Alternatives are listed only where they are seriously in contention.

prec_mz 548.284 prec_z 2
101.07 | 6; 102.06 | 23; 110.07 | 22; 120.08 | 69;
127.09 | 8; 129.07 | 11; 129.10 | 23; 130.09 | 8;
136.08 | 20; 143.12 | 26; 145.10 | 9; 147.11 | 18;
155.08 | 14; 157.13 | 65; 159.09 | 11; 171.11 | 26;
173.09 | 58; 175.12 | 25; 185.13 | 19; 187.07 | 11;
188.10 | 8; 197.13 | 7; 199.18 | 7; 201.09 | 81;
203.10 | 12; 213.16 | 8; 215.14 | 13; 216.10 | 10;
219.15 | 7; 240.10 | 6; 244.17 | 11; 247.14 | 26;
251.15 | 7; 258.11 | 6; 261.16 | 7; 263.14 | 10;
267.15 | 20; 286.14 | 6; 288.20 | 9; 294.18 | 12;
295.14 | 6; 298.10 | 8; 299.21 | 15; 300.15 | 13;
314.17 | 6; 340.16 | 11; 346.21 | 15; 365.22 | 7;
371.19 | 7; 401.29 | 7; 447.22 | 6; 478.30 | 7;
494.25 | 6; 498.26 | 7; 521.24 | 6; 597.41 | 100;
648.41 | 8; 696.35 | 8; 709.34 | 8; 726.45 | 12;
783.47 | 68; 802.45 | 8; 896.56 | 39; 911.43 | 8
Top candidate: AINTGWLHPS [0.45]
Precursor neutral mass: 1094.553 Da
Annotation: [(110.07, "H immonium"), (157.13, "a2"), (159.09, "W immonium"), (185.13, "b2"), (203.10, "y2"), (340.16, "y3"), (447.22, "y8-H2O++"), (696.35, "y6"), (911.43, "y8")]

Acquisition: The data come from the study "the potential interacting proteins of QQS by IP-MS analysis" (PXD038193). The sample was sourced from Arabidopsis thaliana. Sample conditions: material: anthers; time: flower stage 12-15; genotype: QQS overexpression (35S:QQS-Flag); extract: anti-FLAG immunoprecipitation. Digested with trypsin. Spectra from LTQ, fragmentation method HCD.